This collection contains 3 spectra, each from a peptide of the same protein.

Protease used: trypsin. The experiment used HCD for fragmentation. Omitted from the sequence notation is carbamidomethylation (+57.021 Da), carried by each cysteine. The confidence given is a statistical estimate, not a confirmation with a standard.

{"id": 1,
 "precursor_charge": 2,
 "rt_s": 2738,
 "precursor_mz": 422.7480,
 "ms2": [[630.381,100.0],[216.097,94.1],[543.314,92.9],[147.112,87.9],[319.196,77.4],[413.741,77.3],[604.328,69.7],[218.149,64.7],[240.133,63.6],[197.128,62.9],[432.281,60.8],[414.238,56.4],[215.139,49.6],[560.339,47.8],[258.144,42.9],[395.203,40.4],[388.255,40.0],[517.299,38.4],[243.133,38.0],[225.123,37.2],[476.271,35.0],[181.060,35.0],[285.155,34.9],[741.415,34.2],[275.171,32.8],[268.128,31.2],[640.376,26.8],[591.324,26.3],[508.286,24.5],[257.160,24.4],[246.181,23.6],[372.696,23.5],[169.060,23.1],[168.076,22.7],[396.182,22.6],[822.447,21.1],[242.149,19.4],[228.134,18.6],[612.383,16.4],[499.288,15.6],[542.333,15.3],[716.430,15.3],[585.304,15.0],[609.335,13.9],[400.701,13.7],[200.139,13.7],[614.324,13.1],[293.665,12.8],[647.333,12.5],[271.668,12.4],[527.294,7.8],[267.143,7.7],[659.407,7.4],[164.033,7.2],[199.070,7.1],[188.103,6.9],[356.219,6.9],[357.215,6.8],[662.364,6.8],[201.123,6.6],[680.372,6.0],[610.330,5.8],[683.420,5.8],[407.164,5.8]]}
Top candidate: QGVQLTAK
Reliability: 0.99
Runners-up: n/a
Fragment annotation:
147.11  y1
218.15  y2
319.20  y3
432.28  y4
560.34  y5
659.41  y6
716.43  y7
285.16  b3
200.14  y2-H2O
201.12  y2-NH3
542.33  y5-H2O
543.31  y5-NH3
271.67  y5-H2O++
168.08  b2-H2O
169.06  b2-NH3
267.14  b3-H2O
268.13  b3-NH3
395.20  b4-H2O
396.18  b4-NH3
508.29  b5-H2O
609.34  b6-H2O
680.37  b7-H2O
257.16  a3
413.74  p-H2O++
414.24  p-NH3++
197.13  internal LT-H2O
215.14  internal LT
228.13  internal VQ
242.15  internal QL

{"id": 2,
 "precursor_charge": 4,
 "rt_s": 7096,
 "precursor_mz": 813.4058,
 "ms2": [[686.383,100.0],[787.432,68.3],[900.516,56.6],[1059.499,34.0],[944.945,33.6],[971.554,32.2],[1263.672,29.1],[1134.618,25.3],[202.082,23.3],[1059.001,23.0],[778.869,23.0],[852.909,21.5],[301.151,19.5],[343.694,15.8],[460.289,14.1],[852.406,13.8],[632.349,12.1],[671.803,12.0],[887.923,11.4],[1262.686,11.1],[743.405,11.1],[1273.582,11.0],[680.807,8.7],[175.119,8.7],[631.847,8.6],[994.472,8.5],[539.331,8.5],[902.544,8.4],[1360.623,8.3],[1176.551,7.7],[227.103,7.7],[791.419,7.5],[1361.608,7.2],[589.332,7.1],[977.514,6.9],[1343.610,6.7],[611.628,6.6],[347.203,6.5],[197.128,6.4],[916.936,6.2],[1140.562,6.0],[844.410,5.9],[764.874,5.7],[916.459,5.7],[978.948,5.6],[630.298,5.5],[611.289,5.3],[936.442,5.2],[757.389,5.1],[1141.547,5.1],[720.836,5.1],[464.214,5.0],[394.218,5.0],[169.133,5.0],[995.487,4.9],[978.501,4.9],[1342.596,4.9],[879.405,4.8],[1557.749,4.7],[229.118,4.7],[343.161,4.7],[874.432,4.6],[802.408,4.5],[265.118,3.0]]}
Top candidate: SNVYGKN(deam)HDTGVSPVFAGGVEYAITPEIATR
Reliability: 0.90
Runners-up: n/a
Fragment annotation:
175.12  y1
347.20  y3
460.29  y4
589.33  y5
686.38  y6
343.69  y6++
787.43  y7
394.22  y7++
900.52  y8
971.55  y9
1134.62  y10
1263.67  y11
202.08  b2
301.15  b3
464.21  b4
1273.58  b12
1360.62  b13
680.81  b13++
778.87  b15++
852.41  b16++
887.92  b17++
611.29  b18+++
944.95  b19++
630.30  b19+++
994.47  b20++
1059.00  b21++
1342.60  b13-H2O
671.80  b13-H2O++
879.41  b17-NH3++
936.44  b19-NH3++
169.13  internal PV-CO
197.13  internal PV
227.10  internal PE
229.12  internal VE
343.16  internal GGVE
611.63  b18+++ isotope
852.91  b16++ isotope
1059.50  b21++ isotope
1343.61  b13-H2O isotope

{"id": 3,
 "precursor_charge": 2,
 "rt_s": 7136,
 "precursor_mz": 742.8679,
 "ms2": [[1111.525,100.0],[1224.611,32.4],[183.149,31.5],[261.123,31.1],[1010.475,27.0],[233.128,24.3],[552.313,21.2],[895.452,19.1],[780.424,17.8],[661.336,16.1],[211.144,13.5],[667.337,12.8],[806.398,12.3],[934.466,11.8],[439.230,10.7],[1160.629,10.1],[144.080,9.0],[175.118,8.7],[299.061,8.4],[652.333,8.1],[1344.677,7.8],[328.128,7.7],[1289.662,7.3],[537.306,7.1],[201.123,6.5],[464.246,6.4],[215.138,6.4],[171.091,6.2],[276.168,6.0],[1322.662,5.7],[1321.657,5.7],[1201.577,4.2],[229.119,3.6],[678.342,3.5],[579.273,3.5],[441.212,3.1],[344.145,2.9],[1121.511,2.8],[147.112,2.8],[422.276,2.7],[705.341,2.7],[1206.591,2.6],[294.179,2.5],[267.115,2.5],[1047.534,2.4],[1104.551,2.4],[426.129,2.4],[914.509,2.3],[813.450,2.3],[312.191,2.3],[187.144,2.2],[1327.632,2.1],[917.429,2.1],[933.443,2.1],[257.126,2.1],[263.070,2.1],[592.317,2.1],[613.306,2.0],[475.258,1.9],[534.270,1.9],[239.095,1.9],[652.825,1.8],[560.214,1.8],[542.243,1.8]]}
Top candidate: YPITDDLDIYTR
Reliability: 0.99
Runners-up: n/a
Fragment annotation:
175.12  y1
276.17  y2
439.23  y3
552.31  y4
667.34  y5
780.42  y6
895.45  y7
1010.48  y8
1111.53  y9
1224.61  y10
1321.66  y11
661.34  y11++
261.12  b2
475.26  b4
1206.59  y10-H2O
652.33  y11-H2O++
652.83  y11-NH3++
233.13  a2
183.15  internal PI-CO
187.14  internal IT-CO
201.12  internal DL-CO
211.14  internal PI
215.14  internal IT
229.12  internal DL
294.18  internal PIT-H2O
312.19  internal PIT
344.15  internal DDL
542.24  internal PITDD
1322.66  y11 isotope

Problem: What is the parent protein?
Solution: Outer membrane protein A (ompA, P0A911, Escherichia coli).

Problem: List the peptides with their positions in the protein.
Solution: QGVQLTAK (96-103), YPITDDLDIYTR (106-117), SNVYGKNHDTGVSPVFAGGVEYAITPEIATR (129-159).

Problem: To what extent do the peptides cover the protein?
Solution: 51 of its 346 residues (15%).